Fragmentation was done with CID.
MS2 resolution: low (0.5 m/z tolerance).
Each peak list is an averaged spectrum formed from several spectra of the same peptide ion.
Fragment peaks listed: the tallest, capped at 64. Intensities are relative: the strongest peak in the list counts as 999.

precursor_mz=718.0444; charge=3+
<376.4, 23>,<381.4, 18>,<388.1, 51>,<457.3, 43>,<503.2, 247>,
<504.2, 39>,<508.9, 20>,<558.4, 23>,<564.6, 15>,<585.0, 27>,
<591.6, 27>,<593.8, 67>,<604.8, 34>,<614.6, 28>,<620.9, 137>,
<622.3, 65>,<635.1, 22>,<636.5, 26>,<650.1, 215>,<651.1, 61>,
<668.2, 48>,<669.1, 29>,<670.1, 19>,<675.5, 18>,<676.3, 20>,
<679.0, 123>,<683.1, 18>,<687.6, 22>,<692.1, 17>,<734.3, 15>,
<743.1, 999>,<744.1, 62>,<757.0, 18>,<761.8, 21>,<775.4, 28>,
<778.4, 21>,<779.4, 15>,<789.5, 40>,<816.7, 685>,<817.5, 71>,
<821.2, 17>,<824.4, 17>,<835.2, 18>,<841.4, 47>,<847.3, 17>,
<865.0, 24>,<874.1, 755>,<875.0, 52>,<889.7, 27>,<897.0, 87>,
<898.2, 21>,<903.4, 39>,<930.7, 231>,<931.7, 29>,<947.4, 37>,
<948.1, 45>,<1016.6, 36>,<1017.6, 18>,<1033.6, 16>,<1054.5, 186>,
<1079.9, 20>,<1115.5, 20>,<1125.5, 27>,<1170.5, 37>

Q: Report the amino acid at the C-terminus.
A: Lysine, symbol K.

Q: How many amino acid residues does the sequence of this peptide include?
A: Peptide length = 20 residues.

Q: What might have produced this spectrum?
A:
#1 EYLDFAGGIAVLNTGHLHPK, confident

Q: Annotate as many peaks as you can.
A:
y7	789.5
y8	903.4
y9	1016.6
y10	1115.5
y10++	558.4
y11++	593.8
y13++	679.0
y15++	743.1
y16++	816.7
y17++	874.1
y18++	930.7
y18+++	620.9
b5	668.2
b3-H2O	388.1
b4-H2O	503.2
b5-H2O or y12++	650.1
b4-H2O isotope	504.2
y9 isotope	1017.6

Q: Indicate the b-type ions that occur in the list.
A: b5.